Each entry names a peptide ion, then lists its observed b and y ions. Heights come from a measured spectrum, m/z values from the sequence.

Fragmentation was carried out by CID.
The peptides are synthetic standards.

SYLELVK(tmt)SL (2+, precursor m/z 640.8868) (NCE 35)
251.103,2 "b2" | 364.187,5 "b3" | 493.229,11 "b4" |
515.839,9 "y7^2" | 531.823,100 "b7^2" | 575.339,98 "b8^2" |
576.392,52 "y3" | 597.371,9 "y8^2" | 606.313,18 "b5" |
675.460,25 "y4" | 705.382,27 "b6" | 788.544,11 "y5" |
917.587,7 "y6" | 1062.640,9 "b7"

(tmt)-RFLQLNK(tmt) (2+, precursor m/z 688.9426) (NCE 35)
376.276,59 "y1" | 386.271,36 "b1" | 387.745,8 "b4^2" |
444.287,3 "b5^2" | 490.319,47 "y2" | 496.311,1 "y6^2" |
501.308,17 "b6^2" | 533.340,12 "b2" | 603.403,57 "y3" |
646.424,23 "b3" | 731.461,30 "y4" | 774.482,27 "b4" |
844.545,41 "y5" | 887.566,26 "b5" | 991.614,100 "y6" |
1001.609,53 "b6"

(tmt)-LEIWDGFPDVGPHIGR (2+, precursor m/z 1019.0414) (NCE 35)
343.254,6 "b1" | 345.224,2 "y3" | 472.297,25 "b2" |
576.301,1 "y11^2" | 579.336,6 "y5" | 585.381,15 "b3" |
636.358,17 "y6" | 735.426,92 "y7" | 771.460,11 "b4" |
783.397,2 "y14^2" | 846.933,8 "b13^2" | 850.453,2 "y8" |
886.487,100 "b5" | 903.475,4 "b14^2" | 931.986,7 "b15^2" |
943.509,13 "b6" | 947.506,29 "y9" | 1090.577,22 "b7" |
1094.574,6 "y10" | 1151.596,100 "y11" | 1266.623,17 "y12" |
1302.657,69 "b9" | 1401.725,9 "b10" | 1452.702,19 "y13" |
1458.747,3 "b11" | 1565.786,11 "y14" | 1694.828,7 "y15" |
1805.942,3 "b14" | 1862.964,3 "b15"

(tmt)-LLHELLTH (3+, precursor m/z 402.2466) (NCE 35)
129.066,3 "y2^2" | 156.077,23 "y1" | 257.124,12 "y2" |
297.202,68 "b3^2" | 306.671,6 "y5^2" | 343.254,17 "b1" |
361.724,100 "b4^2" | 370.208,18 "y3" | 375.201,22 "y6^2" |
418.266,51 "b5^2" | 456.338,66 "b2" | 474.808,20 "b6^2" |
483.293,35 "y4" | 525.331,22 "b7^2" | 593.397,17 "b3" |
612.335,35 "y5" | 722.440,5 "b4"

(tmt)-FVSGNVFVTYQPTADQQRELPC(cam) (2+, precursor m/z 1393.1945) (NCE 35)
476.307,9 "b2" | 563.339,6 "b3" | 620.361,4 "b4" |
657.809,2 "y11^2" | 674.329,3 "y5" | 734.403,27 "b5" |
802.388,3 "y6" | 803.370,1 "y13^2" | 833.472,40 "b6" |
930.446,37 "y7" | 976.962,1 "y16^2" | 980.540,47 "b7" |
1045.473,13 "y8" | 1079.609,53 "b8" | 1083.518,2 "y18^2" |
1112.029,3 "y19^2" | 1116.510,7 "y9" | 1134.584,8 "b18^2" |
1155.545,5 "y20^2" | 1180.656,20 "b9" | 1199.105,57 "b19^2" |
1205.079,6 "y21^2" | 1217.558,5 "y10" | 1255.647,100 "b20^2" |
1304.174,9 "b21^2" | 1314.611,76 "y11" | 1343.720,15 "b10" |
1442.669,8 "y12" | 1471.778,45 "b11" | 1605.733,17 "y13" |
1669.879,2 "b13" | 1706.780,44 "y14" | 1740.916,4 "b14" |
1805.849,16 "y15" | 1855.943,20 "b15" | 1952.917,21 "y16" |
1984.001,1 "b16"

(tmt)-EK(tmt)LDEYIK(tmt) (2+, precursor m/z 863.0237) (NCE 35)
359.213,5 "b1" | 376.276,27 "y1" | 472.794,7 "b4^2" |
489.360,10 "y2" | 537.316,4 "b5^2" | 618.847,9 "b6^2" |
652.423,25 "y3" | 675.389,6 "b7^2" | 683.921,34 "y7^2" |
716.471,14 "b2" | 781.466,78 "y4" | 829.555,11 "b3" |
896.493,14 "y5" | 944.582,100 "b4" | 1009.577,12 "y6" |
1073.624,21 "b5" | 1236.688,20 "b6" | 1349.772,30 "b7" |
1366.835,7 "y7"

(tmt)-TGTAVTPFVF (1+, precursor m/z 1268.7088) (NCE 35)
388.239,2 "b2" | 489.287,15 "b3" | 509.276,3 "y4" |
560.324,38 "b4" | 610.324,2 "y5" | 659.393,70 "b5" |
760.440,100 "b6" | 857.493,1 "b7" | 1004.561,46 "b8" |
1103.630,86 "b9"

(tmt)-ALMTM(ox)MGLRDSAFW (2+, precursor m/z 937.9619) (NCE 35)
545.332,33 "b3" | 683.348,100 "b10^2" | 731.320,100 "y12^2" |
762.383,67 "b12^2" | 835.917,100 "b13^2" | 894.447,33 "y7"

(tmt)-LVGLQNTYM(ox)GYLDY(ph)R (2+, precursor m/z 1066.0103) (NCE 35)
343.254,20 "b1" | 418.149,100 "y2" | 442.323,28 "b2" |
499.344,27 "b3" | 507.194,3 "y7^2" | 533.176,10 "y3" |
588.725,11 "y8^2" | 612.428,29 "b4" | 639.249,3 "y9^2" |
646.260,30 "y4" | 696.271,4 "y10^2" | 740.487,37 "b5" |
760.300,7 "y11^2" | 809.323,17 "y5" | 816.842,4 "y12^2" |
845.353,13 "y13^2" | 854.530,33 "b6" | 866.344,35 "y6" |
894.887,11 "y14^2" | 955.577,27 "b7" | 1013.380,33 "y7" |
1118.641,27 "b8" | 1176.443,25 "y8" | 1265.676,21 "b9" |
1277.491,17 "y9" | 1322.698,10 "b10" | 1391.534,18 "y10" |
1485.761,20 "b11" | 1519.592,5 "y11" | 1598.845,13 "b12" |
1632.676,11 "y12" | 1689.698,27 "y13" | 1713.872,65 "b13" |
1788.766,17 "y14" | 1956.902,13 "b14"